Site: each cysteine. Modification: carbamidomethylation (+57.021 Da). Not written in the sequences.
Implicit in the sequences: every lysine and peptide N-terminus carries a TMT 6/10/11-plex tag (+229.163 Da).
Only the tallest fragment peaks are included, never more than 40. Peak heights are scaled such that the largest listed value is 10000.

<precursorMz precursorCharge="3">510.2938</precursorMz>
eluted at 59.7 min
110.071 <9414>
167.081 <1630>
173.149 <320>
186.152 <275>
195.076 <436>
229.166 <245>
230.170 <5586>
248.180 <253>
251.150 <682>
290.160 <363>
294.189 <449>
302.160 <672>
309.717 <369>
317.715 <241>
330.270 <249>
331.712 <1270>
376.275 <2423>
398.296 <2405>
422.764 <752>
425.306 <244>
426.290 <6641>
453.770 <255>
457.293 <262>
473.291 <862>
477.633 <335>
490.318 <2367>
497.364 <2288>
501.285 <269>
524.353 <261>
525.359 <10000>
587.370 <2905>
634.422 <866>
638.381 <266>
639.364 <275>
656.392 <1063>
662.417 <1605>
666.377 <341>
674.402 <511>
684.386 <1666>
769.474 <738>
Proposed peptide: PVVHLS[Phospho]PNK (prob. 0.99)
Modified residues: phosphorylation on S6 | Elemental formula: C61[13C]8H116N15[15N]2O19P | Theoretical neutral mass: 1527.8580 Da | Explained intensity: 85% | Bond coverage: 6 of 8 | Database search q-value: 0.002 | Taxon: Homo sapiens | Order not shown by the fragments: P1-V2, L5-S6
Annotated peaks:
  525.359 b3
  110.071 H immonium
  426.290 b2
  230.170 whole tag
  587.370 y3
  376.275 y1
  398.296 a2
  490.318 y2
  497.364 a3
  662.417 b4
  331.712 b4^2
  656.392 y4-H3PO4
  634.422 a4
  473.291 y2-NH3
  422.764 b6-H3PO4^2
  769.474 y5-H3PO4
  251.150 HL internal
  294.189 y3^2
  477.633 parent-H3PO4^3
  453.770 y6-H3PO4^2

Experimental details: The sample was sourced from Homo sapiens. The sample: strain: HuCCT1; material: biliary tract cancer cells; extract: IMAC phosphopeptide enrichment. Proteolysis: trypsin. Mass spectrometer used: Q Exactive.